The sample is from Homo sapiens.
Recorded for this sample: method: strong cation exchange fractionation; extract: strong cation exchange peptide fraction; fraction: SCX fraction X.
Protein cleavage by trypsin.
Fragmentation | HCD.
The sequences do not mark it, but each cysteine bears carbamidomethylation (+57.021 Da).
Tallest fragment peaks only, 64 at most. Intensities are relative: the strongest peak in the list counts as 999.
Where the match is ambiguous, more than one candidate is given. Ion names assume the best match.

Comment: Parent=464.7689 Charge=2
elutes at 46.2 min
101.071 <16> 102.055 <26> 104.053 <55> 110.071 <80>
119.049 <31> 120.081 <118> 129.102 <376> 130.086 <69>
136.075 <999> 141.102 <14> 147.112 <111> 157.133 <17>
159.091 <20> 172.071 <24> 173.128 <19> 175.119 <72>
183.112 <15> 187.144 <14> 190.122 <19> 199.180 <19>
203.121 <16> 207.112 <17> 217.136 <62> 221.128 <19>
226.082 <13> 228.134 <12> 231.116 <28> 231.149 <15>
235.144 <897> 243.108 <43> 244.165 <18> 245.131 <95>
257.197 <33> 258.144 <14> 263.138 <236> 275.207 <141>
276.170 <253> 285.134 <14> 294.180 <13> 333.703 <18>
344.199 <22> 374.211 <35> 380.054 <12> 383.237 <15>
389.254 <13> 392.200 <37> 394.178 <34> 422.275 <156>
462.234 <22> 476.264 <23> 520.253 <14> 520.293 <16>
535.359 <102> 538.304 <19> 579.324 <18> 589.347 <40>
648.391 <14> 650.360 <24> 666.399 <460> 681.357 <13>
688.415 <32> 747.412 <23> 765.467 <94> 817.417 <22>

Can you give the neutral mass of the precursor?
Result 927.523 Da; calc: (m/z − 1.00728) × 2.

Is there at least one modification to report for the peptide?
No, nothing to report.

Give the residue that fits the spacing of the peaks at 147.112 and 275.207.
The distance between the peaks is 128.095, which fits the residue mass of lysine (K), 128.095.

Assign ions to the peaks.
136.075 immonium Y, 235.144 a2, 666.399 y5, 129.102 y1-H2O, 276.170 FK internal, 263.138 b2, 422.275 y3, 275.207 y2, 120.081 immonium F, 147.112 y1, 535.359 y4, 245.131 b2-H2O, 765.467 y6, 130.086 y1-NH3, 104.053 immonium M, 392.200 MIF internal, 394.178 b3, 257.197 y2-H2O, 231.116 VM internal, 344.199 VMI internal, 333.703 y5++, 520.293 MIFK internal, 203.121 VM-CO internal, 383.237 y6++, 389.254 IFK internal

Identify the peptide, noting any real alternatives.
YVMIFKK
Posterior probability: 0.99
Next best: n/a